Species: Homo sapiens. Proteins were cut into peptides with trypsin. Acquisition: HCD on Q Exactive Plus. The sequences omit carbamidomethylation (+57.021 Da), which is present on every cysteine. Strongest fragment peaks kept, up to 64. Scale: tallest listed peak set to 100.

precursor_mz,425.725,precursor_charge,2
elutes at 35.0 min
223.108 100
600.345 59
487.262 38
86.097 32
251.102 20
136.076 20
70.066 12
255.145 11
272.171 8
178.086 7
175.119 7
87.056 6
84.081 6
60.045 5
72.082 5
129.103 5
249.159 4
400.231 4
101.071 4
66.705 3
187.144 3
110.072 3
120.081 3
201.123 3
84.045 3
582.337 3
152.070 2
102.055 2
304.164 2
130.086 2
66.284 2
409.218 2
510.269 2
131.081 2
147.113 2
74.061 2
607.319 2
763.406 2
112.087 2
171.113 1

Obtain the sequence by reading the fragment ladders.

Precursor at m/z 425.725 and 2+, hence neutral mass 849.435 Da.

Take water plus a proton (19.018) as the start and read the y series from the C-terminus:
y1 175.119: +156.101 = R
y2 272.171: +97.052 = P
y3 400.231: +128.060 = Q
y4 487.262: +87.031 = S
y5 600.345: +113.083 = L/I
y6 763.406: +163.061 = Y
Beyond the last y ion, up to the whole peptide (MH+): 87.04 = S

The matching peptide is SYLSQPR; 849.434 Da is its calculated mass. The steps do not tell L from I, so the letters chosen there are not shown by the ladders.

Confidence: very strong, 99%
Peak annotations:
y1	175.119
y2	272.171
y3	400.231
y4	487.262
y5	600.345
y6	763.406
b2	251.102
y2-NH3	255.145
y5-H2O	582.337
a1	60.045
a2	223.108
int LS	201.123
imm P	70.066
imm Q-NH3	84.045
imm L/I	86.097
imm Q	101.071
imm R-NH3	112.087
imm Y	136.076